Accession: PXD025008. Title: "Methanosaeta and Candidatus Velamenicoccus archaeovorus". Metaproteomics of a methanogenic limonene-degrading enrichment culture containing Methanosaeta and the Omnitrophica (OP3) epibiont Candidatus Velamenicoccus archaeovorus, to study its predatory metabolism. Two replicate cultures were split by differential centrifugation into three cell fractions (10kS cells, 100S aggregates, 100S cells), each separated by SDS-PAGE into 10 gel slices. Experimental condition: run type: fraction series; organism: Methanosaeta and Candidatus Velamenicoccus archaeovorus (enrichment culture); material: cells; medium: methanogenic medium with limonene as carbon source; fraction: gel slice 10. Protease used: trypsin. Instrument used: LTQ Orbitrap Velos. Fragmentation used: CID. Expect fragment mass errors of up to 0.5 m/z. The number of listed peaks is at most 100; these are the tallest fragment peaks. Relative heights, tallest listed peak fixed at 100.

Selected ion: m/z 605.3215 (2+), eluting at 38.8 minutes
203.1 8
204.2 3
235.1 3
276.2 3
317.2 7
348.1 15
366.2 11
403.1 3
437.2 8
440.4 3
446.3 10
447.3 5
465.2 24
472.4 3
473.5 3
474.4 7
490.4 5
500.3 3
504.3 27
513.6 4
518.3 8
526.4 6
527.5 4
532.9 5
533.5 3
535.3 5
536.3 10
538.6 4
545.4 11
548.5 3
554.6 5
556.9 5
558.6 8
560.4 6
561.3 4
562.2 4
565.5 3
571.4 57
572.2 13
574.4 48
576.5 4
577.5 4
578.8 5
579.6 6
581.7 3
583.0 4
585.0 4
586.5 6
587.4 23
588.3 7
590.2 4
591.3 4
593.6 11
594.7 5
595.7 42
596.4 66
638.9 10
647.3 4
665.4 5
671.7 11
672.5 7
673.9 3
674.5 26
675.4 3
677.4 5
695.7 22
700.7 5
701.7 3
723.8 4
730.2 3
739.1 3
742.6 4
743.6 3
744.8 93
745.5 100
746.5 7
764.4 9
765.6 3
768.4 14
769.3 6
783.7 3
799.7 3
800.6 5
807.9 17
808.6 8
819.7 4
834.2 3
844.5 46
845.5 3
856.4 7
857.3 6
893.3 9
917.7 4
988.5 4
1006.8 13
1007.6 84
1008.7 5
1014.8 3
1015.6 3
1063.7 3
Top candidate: TTYVAEVELGK (99%)
Mods: none
Theoretical neutral mass: 1208.6289 Da
Error: -0.3 ppm
Cleavages seen: 8 of 10
Neutral mass: 1208.628 Da
Residues whose order the peaks leave open: L9-G10
What each peak is: {"317.2": "y3", "348.1": "b3-H2O", "366.2": "b3", "437.2": "a4", "446.3": "y4", "465.2": "b4", "504.3": "y9^2", "518.3": "b5-H2O", "536.3": "b5", "545.4": "y5", "596.4": "precursor-H2O^2", "647.3": "b6-H2O", "665.4": "b6", "674.5": "y6", "675.4": "y6 iso1", "745.5": "y7", "764.4": "b7", "765.6": "b7 iso1", "844.5": "y8", "845.5": "y8 iso1", "988.5": "b9-H2O", "1007.6": "y9", "1008.7": "y9 iso1", "1063.7": "b10"}